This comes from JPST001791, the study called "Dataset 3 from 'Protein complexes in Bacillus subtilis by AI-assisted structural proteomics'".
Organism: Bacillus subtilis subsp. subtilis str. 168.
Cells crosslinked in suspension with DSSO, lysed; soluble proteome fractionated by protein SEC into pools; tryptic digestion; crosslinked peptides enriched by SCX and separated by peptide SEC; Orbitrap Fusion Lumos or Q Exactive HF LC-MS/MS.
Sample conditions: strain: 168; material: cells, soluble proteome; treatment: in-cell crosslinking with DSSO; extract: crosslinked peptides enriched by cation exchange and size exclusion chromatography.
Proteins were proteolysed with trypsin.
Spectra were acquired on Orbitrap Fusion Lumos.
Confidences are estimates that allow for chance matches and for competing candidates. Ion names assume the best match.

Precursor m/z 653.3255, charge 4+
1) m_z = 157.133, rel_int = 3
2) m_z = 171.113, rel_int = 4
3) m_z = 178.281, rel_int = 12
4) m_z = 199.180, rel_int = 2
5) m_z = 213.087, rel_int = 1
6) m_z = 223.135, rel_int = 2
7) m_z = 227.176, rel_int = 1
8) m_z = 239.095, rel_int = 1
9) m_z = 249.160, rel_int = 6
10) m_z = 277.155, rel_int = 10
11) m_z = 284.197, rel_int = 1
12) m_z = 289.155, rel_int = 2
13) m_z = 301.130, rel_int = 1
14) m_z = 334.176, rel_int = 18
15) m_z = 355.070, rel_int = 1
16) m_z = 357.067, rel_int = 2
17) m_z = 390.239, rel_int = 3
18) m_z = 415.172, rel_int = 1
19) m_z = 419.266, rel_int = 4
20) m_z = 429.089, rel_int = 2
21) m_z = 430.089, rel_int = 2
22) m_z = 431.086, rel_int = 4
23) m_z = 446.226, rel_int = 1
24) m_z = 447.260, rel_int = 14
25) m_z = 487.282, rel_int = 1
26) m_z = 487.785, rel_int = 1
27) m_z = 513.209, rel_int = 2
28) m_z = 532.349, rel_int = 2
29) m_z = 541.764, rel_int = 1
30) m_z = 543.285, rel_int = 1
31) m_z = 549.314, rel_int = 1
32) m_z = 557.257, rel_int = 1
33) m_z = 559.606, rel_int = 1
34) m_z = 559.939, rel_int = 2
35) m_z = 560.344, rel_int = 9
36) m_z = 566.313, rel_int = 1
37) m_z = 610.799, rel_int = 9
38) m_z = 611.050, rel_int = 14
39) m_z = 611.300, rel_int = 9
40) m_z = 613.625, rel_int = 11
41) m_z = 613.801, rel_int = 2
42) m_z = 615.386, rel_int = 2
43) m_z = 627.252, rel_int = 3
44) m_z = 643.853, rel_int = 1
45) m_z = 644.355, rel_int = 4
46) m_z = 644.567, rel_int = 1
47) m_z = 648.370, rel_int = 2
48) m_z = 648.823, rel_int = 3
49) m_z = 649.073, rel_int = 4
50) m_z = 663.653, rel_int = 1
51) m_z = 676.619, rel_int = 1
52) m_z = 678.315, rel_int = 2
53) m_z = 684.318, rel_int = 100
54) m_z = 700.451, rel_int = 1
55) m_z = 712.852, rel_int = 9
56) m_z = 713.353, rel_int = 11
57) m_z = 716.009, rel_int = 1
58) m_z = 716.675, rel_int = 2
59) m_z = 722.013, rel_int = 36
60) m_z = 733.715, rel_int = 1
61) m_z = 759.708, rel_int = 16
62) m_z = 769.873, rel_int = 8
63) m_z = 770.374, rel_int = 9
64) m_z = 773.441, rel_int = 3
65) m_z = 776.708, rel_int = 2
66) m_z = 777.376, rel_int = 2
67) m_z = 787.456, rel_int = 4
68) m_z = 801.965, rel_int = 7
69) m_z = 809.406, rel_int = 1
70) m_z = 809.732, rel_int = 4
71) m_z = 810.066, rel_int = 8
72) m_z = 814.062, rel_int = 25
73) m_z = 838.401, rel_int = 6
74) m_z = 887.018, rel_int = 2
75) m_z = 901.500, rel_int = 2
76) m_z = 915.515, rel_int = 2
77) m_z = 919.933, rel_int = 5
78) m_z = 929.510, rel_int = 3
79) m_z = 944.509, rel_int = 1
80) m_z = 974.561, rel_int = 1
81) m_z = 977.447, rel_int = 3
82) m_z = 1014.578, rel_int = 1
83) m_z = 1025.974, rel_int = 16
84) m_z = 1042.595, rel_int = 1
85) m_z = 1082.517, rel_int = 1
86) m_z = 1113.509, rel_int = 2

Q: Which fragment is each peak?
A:
mz,ion
171.113,b2
199.180,internal-LI-CO
213.087,internal-PD
223.135,y3^2+
227.176,internal-LI
249.160,internal-LY-CO
277.155,internal-LY
301.130,internal-YH
334.176,b3
390.239,internal-LYL
415.172,internal-YHN
419.266,a4
446.226,y7^2+
447.260,b4
513.209,internal-PDYH
532.349,a5
560.344,b5
610.799,y20^4+
611.050,y20^4+ isotope
611.300,y20^4+ 2nd isotope
613.625,y15^3+
613.801,y10^2+
627.252,internal-PDYHN
648.823,p-H2O^4+
649.073,p-NH3^4+
684.318,y17^3+
712.852,y12^2+
713.353,y12^2+ isotope
722.013,y18^3+
759.708,y19^3+
769.873,y13^2+
770.374,y13^2+ isotope
814.062,y20^3+
838.401,y14^2+
919.933,y15^2+
977.447,y16^2+
1025.974,y17^2+
1082.517,y18^2+

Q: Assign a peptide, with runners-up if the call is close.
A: GLYLIPDYHNPTTSFMSVENRR [99%]